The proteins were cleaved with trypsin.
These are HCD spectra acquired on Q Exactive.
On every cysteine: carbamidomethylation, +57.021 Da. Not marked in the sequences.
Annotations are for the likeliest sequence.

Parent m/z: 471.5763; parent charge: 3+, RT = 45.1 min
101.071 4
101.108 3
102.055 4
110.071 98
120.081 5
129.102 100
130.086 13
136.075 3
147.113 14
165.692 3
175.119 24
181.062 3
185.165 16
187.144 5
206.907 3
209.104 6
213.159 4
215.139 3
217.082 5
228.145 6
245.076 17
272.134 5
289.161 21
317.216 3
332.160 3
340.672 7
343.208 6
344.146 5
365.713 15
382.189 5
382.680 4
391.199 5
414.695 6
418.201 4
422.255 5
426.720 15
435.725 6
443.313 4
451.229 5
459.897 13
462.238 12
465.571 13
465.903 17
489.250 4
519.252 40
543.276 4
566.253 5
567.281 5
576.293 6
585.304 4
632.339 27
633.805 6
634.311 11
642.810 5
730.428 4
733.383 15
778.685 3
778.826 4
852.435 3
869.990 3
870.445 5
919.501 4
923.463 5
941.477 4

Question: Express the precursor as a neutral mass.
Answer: In daltons, 1411.707, from (m/z − 1.00728) × 3.

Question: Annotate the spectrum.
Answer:
175.119  y1 +R
289.161  y2 +N
418.201  y3 +E
519.252  y4 +T
632.339  y5 +L
733.383  y6 +T
870.445  y7 +H
435.725  y7^2+
941.477  y8 +A
585.304  y10^2+ +EV
642.810  y11^2+ +D
543.276  b5
340.672  b6^2+ +H
391.199  b7^2+ +T
272.134  y2-NH3
852.435  y7-H2O
426.720  y7-H2O^2+
923.463  y8-H2O
462.238  y8-H2O^2+
576.293  y10-H2O^2+
633.805  y11-H2O^2+
332.160  b6-NH3^2+
382.189  b7-H2O^2+
382.680  b7-NH3^2+
489.250  b9-H2O^2+
101.108  a1
465.571  p-H2O^3+
465.903  p-NH3^3+
187.144  internal TL-CO
209.104  internal AH
215.139  internal TL
217.082  internal DE-CO
245.076  internal DE
344.146  internal DEV
102.055  E immonium
110.071  H immonium

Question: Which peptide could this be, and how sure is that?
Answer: KDEVAHTLTENR
Probability correct: 99%

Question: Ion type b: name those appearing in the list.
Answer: b5, b6 and b7.

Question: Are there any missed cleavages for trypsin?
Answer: Yes, 1: after K1.

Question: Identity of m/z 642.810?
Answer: The peak at m/z 642.810 is assigned to y11^2+, which represents the last 11 residues (DEVAHTLTENR), charge 2+.